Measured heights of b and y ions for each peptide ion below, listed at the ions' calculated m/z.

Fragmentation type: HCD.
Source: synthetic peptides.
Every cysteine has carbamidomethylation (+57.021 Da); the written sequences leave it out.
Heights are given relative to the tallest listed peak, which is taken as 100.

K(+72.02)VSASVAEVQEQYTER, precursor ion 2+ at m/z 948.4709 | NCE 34
175.119 35 y1
300.192 35 b2
304.162 5 y2
387.224 39 b3
405.209 8 y3
458.261 5 b4
545.293 4 b5
568.273 10 y4
696.331 17 y5
825.374 20 y6
953.432 38 y7
1052.501 37 y8
1181.543 34 y9
1252.580 100 y10
1351.649 32 y11
1438.681 45 y12
1509.718 25 y13
1596.750 84 y14
1695.818 7 y15

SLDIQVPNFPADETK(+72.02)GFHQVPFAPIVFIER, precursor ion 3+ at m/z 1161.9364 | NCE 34
175.119 11 y1
201.123 33 b2
304.162 4 y2
316.150 73 b3
417.246 4 y3
429.234 17 b4
437.263 1 y7 2+
557.293 14 b5
564.314 8 y4
656.361 11 b6
663.382 5 y5
776.466 1 y6
776.935 1 y13 2+
873.519 29 y7
944.556 8 y8
979.038 1 y16 2+
1029.562 2 y17 2+
1091.625 3 y9
1094.083 5 y18 2+
1151.597 2 y19 2+
1187.115 1 y20 2+
1188.678 100 y10
1235.642 17 y21 2+
1287.746 20 y11
1309.176 5 y22 2+
1366.198 2 y23 2+
1414.724 17 y24 2+
1464.258 2 y25 2+
1527.733 1 b14
1552.863 13 y13
1699.932 3 y14
1756.953 8 y15

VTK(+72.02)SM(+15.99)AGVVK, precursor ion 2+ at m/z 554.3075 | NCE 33
147.113 22 y1
201.123 25 b2
246.181 22 y2
318.157 1 b5 2+
345.250 3 y3
353.676 1 b6 2+
382.186 1 b7 2+
401.239 2 b3
402.271 12 y4
454.250 28 y8 2+
473.308 14 y5
488.271 1 b4
504.773 34 y9 2+
620.344 15 y6
635.307 1 b5
707.376 100 y7
763.365 14 b7
862.434 3 b8
907.492 55 y8
1008.539 24 y9

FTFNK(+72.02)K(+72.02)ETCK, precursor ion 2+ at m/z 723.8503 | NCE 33
147.113 45 y1
249.123 100 b2
307.143 7 y2
396.192 3 b3
408.191 3 y3
510.235 17 b4
710.351 18 b5
910.467 3 b6
1039.510 3 b7

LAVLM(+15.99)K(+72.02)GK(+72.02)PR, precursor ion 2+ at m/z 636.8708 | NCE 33
175.119 19 y1
185.128 86 b2
272.172 70 y2
284.197 56 b3
365.216 3 y5 2+
397.281 7 b4
438.734 31 y6 2+
472.288 17 y3
495.276 38 y7 2+
529.309 100 y4
544.316 4 b5
544.810 10 y8 2+
580.329 3 y9 2+
729.425 99 y5
744.432 3 b6
876.461 90 y6
989.545 77 y7
1088.613 27 y8
1159.650 14 y9

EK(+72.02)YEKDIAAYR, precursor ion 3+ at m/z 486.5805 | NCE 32
175.119 22 y1
205.113 2 y3 2+
240.632 1 y4 2+
330.166 1 b2
338.182 17 y2
409.219 46 y3
433.201 1 b6 2+
480.257 100 y4
483.256 1 y8 2+
493.229 6 b3
593.341 19 y5
708.367 5 y6
750.367 4 b5
865.394 19 b6
978.478 1 b7
1049.515 1 b8